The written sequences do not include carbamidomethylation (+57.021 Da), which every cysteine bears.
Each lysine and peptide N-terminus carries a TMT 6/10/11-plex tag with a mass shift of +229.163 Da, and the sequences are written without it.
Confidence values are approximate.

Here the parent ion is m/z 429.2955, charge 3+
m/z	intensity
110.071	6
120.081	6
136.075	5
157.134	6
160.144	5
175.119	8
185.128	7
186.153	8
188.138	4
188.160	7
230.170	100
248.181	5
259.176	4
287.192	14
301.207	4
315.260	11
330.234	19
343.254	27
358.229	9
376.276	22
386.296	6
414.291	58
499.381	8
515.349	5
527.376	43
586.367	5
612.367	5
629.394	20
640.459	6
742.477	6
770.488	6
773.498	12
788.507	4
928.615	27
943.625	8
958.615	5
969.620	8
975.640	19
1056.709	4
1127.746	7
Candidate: LALINRK
How sure: 0.99
Mods: only the fixed ones | Elemental formula: C53[13C]8H110N14[15N]2O13 | Calculated monoisotopic mass: 1284.8647 Da | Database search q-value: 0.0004 | Source protein: Coatomer subunit alpha (COPA, P53621)
What each peak is: 376.28 y1 | 943.63 y6 | 343.25 b1 | 414.29 b2 | 527.38 b3 | 640.46 b4 | 515.35 y2-NH3 | 629.39 y3-NH3 | 742.48 y4-NH3 | 315.26 a1 | 386.30 a2 | 499.38 a3 | 157.13 int. AL-CO | 185.13 int. AL | 230.17 intact tag

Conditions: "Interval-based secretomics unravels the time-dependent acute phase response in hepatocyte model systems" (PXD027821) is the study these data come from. Organism of origin: Homo sapiens. Secretomes dried, processed by SP3, digested with trypsin/LysC, TMT-labelled, pooled, high-pH reversed-phase fractionated into 8 fractions; nanoLC C18 50 cm, DDA on Q Exactive Plus or Orbitrap Fusion Lumos. Conditions of this sample: material: secretome (cell culture supernatant). The protease used was trypsin.